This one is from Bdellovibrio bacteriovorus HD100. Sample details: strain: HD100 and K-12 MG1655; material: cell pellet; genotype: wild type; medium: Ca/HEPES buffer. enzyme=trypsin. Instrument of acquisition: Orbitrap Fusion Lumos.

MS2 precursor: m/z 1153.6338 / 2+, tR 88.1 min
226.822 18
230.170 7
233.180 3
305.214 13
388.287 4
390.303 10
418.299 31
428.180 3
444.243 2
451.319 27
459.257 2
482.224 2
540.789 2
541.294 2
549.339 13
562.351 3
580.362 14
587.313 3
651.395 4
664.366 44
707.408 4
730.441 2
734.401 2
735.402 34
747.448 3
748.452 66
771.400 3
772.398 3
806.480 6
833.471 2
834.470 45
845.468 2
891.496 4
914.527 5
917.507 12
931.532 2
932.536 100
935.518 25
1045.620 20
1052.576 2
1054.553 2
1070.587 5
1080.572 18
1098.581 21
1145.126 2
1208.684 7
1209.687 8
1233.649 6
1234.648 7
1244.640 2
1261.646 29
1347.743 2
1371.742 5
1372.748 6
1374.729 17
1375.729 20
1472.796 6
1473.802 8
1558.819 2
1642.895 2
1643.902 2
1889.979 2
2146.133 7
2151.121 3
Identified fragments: y1+ +K[TMTpro] at 451.319, y2+ +E at 580.362, y3+ +A at 651.395, y4+ +P at 748.452, y6+ +PS at 932.536, y7+ +L at 1045.620, y8+ +Y at 1208.684, y9+ +Y at 1371.742, y10+ +T at 1472.796, y12+ +AV at 1642.895, b1+ +[TMTpro]-L at 418.299, b2+ +M at 549.339, b3+ +D at 664.366, b4+ +A at 735.402, b5+ +V at 834.470, b6+ +T at 935.518, b7+ +Y at 1098.581, b8+ +Y at 1261.646, b9+ +L at 1374.729, b11+ +PS at 1558.819, y2-H2O+ at 562.351, y4-H2O+ at 730.441, y6-H2O+ at 914.527, b6-H2O+ at 917.507, b7-H2O+ at 1080.572, a1+ at 390.303, a4+ at 707.408, a5+ at 806.480, a7+ at 1070.587, a8+ at 1233.649, parent-NH3++ at 1145.126, TYY internal at 428.180, PSPAE internal at 482.224, whole tag at 305.214, y8+ 13C at 1209.687, a8+ 13C at 1234.648, y9+ 13C at 1372.748, b9+ 13C at 1375.729, y10+ 13C at 1473.802, y12+ 13C at 1643.902
Candidate: [TMTpro]-LMDAVTYYLPSPAEK[TMTpro] 0.99
Modifications: a TMTpro tag on the N-terminus and a TMTpro tag on K15 | Formula: C94[13C]14H170N18[15N]4O30S | Calculated monoisotopic mass: 2305.2525 Da | Precursor mass error: +0.2 ppm | Backbone bonds with an ion: 13 of 14 | Protein: Elongation factor G 2 (fusA2, Q6MP77) | Protein's organism: Bdellovibrio bacteriovorus | Precursor neutral mass: 2305.253 Da